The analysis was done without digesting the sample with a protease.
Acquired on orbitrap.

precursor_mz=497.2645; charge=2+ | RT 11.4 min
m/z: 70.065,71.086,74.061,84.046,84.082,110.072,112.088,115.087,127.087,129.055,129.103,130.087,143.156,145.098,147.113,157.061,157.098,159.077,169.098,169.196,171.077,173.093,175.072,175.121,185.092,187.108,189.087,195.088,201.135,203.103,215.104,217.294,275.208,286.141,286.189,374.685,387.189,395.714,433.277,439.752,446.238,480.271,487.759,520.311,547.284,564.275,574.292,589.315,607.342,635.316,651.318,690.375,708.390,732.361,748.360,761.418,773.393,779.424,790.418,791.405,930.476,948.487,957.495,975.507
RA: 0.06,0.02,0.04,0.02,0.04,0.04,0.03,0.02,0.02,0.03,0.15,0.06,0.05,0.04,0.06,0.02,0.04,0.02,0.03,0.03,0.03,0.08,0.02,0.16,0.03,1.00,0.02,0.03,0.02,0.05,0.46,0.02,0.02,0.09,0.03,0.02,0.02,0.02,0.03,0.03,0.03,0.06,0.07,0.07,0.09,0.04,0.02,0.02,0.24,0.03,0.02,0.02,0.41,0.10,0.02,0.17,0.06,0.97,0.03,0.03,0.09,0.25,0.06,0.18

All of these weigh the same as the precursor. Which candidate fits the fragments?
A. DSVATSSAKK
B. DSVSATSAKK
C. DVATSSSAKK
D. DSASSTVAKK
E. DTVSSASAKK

DVATSSSAKK, option C.

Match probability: 99%
Identified fragments:
mz,ion
74.061,immonium T
84.082,immonium K-NH3
129.103,y1-H2O
130.087,y1-NH3
145.098,AT-CO internal
147.113,y1
157.061,SS-H2O internal
159.077,SA internal
171.077,TS-H2O internal
173.093,AT internal
175.072,SS internal
187.108,a2
189.087,TS internal
215.104,b2
275.208,y2
286.141,b3
387.189,b4
433.277,y4
439.752,y9(2+)
520.311,y5
607.342,y6
690.375,y7-H2O
708.390,y7
761.418,y8-H2O
779.424,y8